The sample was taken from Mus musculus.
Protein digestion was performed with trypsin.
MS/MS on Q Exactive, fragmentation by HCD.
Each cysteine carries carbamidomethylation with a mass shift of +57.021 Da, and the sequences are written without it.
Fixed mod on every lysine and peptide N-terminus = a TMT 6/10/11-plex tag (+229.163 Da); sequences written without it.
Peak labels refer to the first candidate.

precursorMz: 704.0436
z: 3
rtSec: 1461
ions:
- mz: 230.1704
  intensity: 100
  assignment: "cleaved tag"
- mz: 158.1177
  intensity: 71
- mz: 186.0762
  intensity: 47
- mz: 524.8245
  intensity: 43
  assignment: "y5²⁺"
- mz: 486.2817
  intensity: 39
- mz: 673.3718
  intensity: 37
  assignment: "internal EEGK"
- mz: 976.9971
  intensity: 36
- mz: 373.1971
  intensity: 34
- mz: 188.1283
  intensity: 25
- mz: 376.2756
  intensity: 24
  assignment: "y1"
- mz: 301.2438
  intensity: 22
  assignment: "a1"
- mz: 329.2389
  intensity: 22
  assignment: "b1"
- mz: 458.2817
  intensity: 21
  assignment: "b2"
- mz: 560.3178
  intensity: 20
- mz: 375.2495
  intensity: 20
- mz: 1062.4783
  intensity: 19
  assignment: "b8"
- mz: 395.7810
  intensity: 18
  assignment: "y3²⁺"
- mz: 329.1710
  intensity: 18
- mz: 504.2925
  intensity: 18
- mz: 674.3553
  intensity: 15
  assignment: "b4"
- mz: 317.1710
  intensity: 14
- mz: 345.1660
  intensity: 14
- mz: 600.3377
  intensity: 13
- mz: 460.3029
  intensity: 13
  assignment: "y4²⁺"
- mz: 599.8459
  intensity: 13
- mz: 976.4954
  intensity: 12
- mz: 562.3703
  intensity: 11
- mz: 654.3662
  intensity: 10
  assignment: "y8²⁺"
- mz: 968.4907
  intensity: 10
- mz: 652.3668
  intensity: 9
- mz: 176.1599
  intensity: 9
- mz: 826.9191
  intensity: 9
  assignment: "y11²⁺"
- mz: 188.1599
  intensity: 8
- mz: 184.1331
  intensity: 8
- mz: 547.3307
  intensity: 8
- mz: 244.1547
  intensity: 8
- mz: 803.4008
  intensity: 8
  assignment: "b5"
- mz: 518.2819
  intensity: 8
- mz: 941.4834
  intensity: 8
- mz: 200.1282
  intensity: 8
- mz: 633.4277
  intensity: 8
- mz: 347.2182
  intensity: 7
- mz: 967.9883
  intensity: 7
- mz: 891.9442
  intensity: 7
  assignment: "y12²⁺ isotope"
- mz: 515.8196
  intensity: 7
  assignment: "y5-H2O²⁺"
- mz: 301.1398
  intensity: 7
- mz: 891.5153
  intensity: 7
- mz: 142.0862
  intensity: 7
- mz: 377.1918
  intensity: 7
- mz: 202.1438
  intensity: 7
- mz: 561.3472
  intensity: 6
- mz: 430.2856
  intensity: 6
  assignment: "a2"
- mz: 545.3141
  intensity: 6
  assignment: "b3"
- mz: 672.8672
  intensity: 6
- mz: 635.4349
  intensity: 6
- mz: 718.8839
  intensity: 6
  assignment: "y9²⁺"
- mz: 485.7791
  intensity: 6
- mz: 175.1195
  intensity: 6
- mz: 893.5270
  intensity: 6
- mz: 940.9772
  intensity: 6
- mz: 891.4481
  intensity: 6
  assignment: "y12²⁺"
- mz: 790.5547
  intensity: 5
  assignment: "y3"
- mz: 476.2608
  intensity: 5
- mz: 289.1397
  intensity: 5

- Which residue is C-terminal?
  Lysine, written K.

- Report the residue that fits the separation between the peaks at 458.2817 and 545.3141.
  The two peaks differ by 87.0324; this matches serine (S), residue mass 87.0320.

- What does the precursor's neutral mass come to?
  The value is 2109.109 Da, the product of (m/z − 1.00728) and 3.

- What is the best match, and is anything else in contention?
  VESEESGDEEGKK
Probability: 0.99
Other possibilities: none